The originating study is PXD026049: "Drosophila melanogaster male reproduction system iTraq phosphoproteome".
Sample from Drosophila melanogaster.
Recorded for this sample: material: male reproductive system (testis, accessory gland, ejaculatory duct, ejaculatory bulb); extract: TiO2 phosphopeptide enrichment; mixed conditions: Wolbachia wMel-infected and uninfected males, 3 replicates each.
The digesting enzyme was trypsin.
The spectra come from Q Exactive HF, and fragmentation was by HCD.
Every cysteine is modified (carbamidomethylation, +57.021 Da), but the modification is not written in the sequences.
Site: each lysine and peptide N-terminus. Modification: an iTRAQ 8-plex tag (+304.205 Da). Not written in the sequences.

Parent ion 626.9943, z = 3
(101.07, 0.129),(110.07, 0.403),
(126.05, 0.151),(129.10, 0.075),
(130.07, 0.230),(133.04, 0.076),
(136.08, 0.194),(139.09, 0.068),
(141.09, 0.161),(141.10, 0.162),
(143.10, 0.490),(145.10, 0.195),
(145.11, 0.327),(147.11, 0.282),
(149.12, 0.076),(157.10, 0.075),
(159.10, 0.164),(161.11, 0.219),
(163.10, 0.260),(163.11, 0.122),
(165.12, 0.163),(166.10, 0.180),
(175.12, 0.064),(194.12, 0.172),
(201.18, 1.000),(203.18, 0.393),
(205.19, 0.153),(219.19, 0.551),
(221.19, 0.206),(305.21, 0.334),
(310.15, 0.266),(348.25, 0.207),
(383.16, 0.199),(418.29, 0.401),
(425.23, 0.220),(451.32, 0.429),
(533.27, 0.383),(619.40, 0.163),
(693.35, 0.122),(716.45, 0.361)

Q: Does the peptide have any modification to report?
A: Yep: phosphorylation on S6.

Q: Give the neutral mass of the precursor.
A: 1877.961 Da = 3 × (m/z − 1.00728).

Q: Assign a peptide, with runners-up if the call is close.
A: LCDRFS[Phospho]PPAK (confident, 99%)

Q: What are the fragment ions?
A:
- 451.32: y1
- 619.40: y3
- 716.45: y4
- 418.29: b1
- 693.35: b3
- 425.23: b4^2+
- 533.27: b6-H3PO4^2+
- 133.04: immonium C(cam)
- 305.21: cleaved tag

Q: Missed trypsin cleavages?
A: The count is 1, after R4.

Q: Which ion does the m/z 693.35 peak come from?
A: You are looking at b3 at m/z 693.35, which corresponds to the first 3 residues (LCD), charge 1+.

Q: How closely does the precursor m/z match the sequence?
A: Calculated m/z 626.9968 implies an error of -3.9 ppm.

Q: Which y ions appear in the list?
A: y1, y3 and y4.